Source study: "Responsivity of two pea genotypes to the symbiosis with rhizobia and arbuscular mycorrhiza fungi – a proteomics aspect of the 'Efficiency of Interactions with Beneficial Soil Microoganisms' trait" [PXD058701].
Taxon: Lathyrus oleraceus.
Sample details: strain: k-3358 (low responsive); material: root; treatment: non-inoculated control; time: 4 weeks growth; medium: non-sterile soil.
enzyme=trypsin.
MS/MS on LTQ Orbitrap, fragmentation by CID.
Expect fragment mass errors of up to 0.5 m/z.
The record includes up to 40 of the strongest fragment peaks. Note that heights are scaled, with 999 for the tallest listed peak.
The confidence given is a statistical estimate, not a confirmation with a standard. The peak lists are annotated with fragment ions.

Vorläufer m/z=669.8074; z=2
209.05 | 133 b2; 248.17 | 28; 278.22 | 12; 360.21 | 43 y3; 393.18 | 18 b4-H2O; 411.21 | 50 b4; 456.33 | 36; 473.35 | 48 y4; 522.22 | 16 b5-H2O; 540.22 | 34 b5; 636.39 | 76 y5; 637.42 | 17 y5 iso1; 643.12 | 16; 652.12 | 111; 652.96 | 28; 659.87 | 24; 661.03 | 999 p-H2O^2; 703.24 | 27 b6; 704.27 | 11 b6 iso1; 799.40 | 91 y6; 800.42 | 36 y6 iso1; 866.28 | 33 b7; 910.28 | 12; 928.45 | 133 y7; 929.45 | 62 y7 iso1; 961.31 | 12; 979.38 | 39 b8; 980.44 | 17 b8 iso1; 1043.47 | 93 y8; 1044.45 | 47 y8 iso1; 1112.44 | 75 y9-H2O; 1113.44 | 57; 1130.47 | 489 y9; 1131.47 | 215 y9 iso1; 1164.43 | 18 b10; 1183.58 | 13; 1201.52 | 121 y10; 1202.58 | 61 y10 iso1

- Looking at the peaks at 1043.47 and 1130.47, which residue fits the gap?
  Spacing 87.00 -> serine (S), residue mass 87.03.

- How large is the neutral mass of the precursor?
  1337.600 Da, the result of (m/z minus 1.00728) times 2.

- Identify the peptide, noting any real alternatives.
  * HASDEYYLGQR - very strong